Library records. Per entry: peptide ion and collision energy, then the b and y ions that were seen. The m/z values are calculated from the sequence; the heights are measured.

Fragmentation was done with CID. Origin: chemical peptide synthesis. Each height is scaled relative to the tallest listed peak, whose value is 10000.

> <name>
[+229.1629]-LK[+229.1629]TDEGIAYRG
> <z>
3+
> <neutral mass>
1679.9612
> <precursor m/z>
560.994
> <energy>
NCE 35
# mass/charge,Rel. Int.,label
343.254,300,b1
350.760,500,b2^2
395.204,200,y3
401.284,300,b3^2
458.797,10000,b4^2
466.241,400,y4
523.318,2100,b5^2
579.325,100,y5
608.371,2500,b7^2
636.346,1400,y6
643.890,3999,b8^2
669.864,1100,y10^2
725.421,1000,b9^2
765.389,4299,y7
880.416,200,y8
981.464,200,y9
END

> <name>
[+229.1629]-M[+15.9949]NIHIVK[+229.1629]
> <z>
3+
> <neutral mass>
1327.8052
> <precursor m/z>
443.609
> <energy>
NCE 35
# mass/charge,Rel. Int.,label
294.718,200,y3^2
363.247,1200,y4^2
371.199,10000,b4^2
376.276,3201,y1
377.206,600,b1
419.789,200,y5^2
427.741,2600,b5^2
475.344,8701,y2
476.811,2300,y6^2
477.276,800,b6^2
491.249,600,b2
588.428,5200,y3
604.333,2600,b3
725.487,400,y4
741.392,800,b4
END

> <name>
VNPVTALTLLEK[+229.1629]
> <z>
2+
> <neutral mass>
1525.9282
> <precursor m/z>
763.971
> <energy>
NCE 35
# mass/charge,Rel. Int.,label
376.276,6401,y1
410.240,900,b4
473.313,600,y6^2
505.318,10000,y2
508.831,200,y7^2
511.287,100,b5
582.325,400,b6
618.402,8398,y3
657.416,7202,y10^2
695.409,2500,b7
714.437,1300,y11^2
731.486,4299,y4
796.456,1500,b8
832.534,2600,y5
909.540,4600,b9
945.618,1899,y6
1016.655,900,y7
1022.624,7100,b10
1117.703,1700,y8
1151.667,4299,b11
1216.771,200,y9
1313.824,400,y10
END

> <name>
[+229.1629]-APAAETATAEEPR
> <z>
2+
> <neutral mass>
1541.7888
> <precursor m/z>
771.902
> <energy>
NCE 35
# mass/charge,Rel. Int.,label
272.172,3101,y2
301.207,3301,b1
398.260,200,b2
401.214,700,y3
469.297,600,b3
530.257,200,y4
540.334,800,b4
601.294,400,y5
621.802,400,y12^2
669.377,1801,b5
702.342,600,y6
773.379,200,y7
841.462,700,b7
874.427,2100,y8
942.509,700,b8
1003.469,900,y9
1013.547,600,b9
1074.506,1000,y10
1142.589,2400,b10
1145.543,500,y11
1242.596,10000,y12
1271.632,5098,b11
1368.684,200,b12
END